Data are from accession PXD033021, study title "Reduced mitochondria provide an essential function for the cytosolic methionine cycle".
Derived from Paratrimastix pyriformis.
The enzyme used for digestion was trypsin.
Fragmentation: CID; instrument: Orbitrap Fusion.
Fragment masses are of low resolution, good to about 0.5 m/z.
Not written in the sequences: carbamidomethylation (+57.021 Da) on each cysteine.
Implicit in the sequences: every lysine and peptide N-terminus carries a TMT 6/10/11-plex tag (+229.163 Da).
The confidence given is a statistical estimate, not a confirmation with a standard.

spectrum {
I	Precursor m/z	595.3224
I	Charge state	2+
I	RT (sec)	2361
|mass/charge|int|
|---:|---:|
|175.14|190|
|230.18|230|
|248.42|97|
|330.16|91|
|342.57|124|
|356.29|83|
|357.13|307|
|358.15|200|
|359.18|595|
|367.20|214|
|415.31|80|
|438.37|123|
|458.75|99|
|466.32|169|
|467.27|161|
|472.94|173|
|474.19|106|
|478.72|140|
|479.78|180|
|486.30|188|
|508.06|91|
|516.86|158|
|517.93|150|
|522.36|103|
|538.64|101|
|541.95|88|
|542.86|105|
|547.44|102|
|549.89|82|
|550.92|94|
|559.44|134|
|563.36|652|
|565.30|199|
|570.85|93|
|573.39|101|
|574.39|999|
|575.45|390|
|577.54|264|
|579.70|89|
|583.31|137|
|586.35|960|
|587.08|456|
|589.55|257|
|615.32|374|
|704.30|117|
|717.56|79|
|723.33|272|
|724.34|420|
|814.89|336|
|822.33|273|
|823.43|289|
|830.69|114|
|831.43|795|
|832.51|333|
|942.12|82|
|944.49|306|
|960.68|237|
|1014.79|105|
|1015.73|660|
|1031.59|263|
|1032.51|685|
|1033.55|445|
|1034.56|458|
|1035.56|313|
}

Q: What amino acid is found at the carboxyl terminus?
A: Arginine [R].

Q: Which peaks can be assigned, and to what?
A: 175.14 -> y1+; 359.18 -> y3+; 704.30 -> y6+; 486.30 -> b2+; 615.32 -> b3+; 831.43 -> b5+; 944.49 -> b6+; 1015.73 -> b7+; 330.16 -> a1+; 586.35 -> precursor-H2O++

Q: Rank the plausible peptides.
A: QQESELAR (confidence 99%)

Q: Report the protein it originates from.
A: Kinesin family member 3A (PAPYR_2195, A0ABQ8UR05), residues 105 to 112.